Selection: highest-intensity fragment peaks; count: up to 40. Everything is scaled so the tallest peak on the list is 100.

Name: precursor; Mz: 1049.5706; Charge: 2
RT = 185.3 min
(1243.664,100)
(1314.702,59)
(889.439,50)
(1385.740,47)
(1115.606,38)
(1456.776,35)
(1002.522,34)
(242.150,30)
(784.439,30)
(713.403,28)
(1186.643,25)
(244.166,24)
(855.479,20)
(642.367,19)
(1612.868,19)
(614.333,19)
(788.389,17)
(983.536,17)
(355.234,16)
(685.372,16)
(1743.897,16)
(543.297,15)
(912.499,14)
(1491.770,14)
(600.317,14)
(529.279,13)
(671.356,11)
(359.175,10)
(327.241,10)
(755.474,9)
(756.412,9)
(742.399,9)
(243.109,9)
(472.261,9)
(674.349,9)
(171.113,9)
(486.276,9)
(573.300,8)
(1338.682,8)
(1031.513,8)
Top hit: AVAIMK[+27.9949]AAAGALITNTNSQPK
Est. probability: 90%
Formula: C90H156N26O29S
Precursor error: +0.7 ppm
Explained intensity: 82%
Cleavages seen: 16 of 20
Residues the ladder does not order: A1-V2, N17-Q19, P20-K21
Assignments: 171.113 b2, 242.150 b3, 244.166 y2, 327.241 a4, 355.234 b4, 359.175 internal MK[+27.9949]A, 472.261 internal AIMK[+27.9949], 486.276 b5, 573.300 y5, 642.367 b6, 674.349 y6, 713.403 b7, 784.439 b8, 788.389 y7, 855.479 b9, 889.439 y8, 912.499 b10, 983.536 b11, 1002.522 y9, 1115.606 y10, 1186.643 y11, 1243.664 y12, 1314.702 y13, 1385.740 y14, 1456.776 y15, 1612.868 y16, 1743.897 y17

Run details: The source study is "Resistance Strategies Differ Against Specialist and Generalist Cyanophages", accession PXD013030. Experimental condition: organism: Synechococcus; treatment: cyanophage infection. Digestion of the proteins employed trypsin. Tandem mass spectra were obtained on Q Exactive by means of HCD fragmentation.